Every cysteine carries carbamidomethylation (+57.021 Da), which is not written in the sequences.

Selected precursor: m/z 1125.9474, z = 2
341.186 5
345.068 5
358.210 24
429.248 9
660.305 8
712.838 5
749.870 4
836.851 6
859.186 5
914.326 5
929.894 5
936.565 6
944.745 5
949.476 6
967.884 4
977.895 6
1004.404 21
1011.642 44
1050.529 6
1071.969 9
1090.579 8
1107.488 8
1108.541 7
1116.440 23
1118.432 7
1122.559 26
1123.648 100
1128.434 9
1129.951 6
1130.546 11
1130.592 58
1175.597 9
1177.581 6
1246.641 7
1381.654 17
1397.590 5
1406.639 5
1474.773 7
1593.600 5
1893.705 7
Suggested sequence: ENGPSNDQDDAM(ox)SDVCAAPNK [low, 60%]
Neutral mass: 2249.880 Da
Labelled peaks:
y3+: 358.210
y4+: 429.248
y6+: 660.305
y19++: 1004.404
b18+: 1893.705
y3-NH3+: 341.186

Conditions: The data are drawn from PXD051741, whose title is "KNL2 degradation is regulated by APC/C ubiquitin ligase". Source organism: Arabidopsis thaliana. Conditions of this sample: extract: IgG bead affinity purification, in-gel tryptic digest. Enzyme: trypsin. MS used: maXis.